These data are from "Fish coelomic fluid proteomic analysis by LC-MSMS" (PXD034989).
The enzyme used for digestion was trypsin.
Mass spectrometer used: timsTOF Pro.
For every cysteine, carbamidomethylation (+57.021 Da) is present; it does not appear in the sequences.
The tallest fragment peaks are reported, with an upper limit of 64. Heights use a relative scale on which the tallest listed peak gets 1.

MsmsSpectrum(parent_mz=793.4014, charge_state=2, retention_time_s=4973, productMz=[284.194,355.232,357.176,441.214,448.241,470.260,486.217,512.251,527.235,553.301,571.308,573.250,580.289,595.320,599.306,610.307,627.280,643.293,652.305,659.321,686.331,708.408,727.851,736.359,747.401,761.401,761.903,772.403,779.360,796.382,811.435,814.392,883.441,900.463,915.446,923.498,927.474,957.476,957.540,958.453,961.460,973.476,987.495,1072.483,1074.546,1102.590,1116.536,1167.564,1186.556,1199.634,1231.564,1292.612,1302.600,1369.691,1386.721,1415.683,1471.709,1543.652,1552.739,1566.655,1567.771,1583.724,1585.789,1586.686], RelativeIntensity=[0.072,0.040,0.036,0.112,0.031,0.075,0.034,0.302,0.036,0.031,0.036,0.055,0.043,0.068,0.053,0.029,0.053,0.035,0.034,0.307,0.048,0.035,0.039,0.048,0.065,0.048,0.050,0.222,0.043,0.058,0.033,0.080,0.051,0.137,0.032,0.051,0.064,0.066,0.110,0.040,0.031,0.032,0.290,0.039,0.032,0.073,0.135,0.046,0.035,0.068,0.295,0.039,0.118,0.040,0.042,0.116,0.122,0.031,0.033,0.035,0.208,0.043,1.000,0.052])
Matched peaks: 1585.79 precursor, 659.32 y5, 512.25 y4, 1231.56 y10, 987.50 y8, 772.40 y6, 900.46 y7, 1116.54 y9, 1302.60 y11, 1415.68 y12, 441.21 y3, 814.39 b8, 470.26 b5, 284.19 b3, 595.32 y5-64, 927.47 b9, 796.38 b8-18, 599.31 b6, 923.50 y8-64, 883.44 y7-17, 761.90 precursor-64^2+ isotope, 761.40 precursor-64^2+, 686.33 b7, 1167.56 y10-64, 355.23 b4, 1292.61 b12, 727.85 y13-18^2+, 357.18 int GLAD, 571.31 a6, 708.41 y6-64, 643.29 y11-17^2+, 1074.55 b10
Possible sequences:
  IGLADESQLFAM(+15.99)FK 99%
Elemental formula: C72H112N16O22S
Theoretical neutral mass: 1584.7858 Da
Cleavages seen: 11 of 13
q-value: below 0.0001
Protein match: Lipocalin-15 isoform X1 (lcn15, A0A9Q9V3K1)
Location: 42-55
Residues the ladder does not order: I1-G2, F13-K14